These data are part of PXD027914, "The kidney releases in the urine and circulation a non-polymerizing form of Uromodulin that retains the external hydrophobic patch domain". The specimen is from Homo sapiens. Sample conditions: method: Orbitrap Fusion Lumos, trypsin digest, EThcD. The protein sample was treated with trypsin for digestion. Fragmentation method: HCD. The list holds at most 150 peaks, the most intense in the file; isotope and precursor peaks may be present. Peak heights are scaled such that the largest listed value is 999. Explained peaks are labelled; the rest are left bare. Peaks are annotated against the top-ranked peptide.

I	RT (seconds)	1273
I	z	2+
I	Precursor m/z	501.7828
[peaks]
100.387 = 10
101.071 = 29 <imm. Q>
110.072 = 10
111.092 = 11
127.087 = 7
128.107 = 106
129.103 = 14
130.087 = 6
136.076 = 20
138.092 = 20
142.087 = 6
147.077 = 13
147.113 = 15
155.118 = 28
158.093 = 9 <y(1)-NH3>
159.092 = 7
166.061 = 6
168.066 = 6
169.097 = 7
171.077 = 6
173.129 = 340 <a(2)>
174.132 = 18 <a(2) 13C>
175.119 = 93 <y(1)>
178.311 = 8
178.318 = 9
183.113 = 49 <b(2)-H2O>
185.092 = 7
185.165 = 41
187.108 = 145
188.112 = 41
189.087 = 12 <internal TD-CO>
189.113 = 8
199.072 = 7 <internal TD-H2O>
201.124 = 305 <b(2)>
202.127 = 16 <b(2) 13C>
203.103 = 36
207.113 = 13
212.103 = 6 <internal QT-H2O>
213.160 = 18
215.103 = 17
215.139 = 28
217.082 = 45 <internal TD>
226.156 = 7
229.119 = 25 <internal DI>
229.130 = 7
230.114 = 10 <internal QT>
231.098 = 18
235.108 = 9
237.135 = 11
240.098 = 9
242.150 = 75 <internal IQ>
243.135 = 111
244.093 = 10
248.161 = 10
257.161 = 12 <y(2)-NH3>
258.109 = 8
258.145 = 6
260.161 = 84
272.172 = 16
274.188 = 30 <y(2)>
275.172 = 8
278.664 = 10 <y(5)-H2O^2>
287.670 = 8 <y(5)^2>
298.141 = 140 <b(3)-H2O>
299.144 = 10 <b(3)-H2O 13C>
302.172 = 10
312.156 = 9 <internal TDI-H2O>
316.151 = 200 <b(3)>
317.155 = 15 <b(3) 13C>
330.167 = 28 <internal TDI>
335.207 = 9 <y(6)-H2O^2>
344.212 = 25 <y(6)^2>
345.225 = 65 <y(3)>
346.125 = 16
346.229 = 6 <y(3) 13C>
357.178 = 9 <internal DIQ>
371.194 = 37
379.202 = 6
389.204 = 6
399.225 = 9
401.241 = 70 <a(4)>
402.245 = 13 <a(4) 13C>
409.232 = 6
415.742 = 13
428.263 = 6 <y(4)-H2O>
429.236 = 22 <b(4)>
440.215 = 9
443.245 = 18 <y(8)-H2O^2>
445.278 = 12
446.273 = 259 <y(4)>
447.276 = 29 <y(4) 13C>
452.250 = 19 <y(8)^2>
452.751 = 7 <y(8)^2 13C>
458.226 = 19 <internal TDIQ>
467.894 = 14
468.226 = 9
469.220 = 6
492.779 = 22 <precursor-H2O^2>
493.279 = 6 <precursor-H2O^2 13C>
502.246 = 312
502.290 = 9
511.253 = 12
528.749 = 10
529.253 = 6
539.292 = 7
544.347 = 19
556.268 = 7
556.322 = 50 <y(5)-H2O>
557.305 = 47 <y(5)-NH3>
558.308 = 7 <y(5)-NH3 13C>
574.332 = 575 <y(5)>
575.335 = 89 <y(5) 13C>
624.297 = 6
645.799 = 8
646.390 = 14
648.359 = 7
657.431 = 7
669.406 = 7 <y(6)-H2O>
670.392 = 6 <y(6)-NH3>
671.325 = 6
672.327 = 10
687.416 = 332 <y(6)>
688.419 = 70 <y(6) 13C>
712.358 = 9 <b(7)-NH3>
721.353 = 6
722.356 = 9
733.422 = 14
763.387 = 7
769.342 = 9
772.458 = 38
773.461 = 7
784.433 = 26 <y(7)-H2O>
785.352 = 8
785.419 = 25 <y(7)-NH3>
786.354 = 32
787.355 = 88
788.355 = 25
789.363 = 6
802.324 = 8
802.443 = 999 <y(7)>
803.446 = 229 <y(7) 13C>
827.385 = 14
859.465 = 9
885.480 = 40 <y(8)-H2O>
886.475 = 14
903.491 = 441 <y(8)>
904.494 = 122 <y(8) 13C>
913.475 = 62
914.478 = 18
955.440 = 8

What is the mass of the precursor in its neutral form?
1001.551 Da, obtained as 2 × (m/z − 1.00728).

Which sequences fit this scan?
- VTDIQTAVR (prob. 0.99)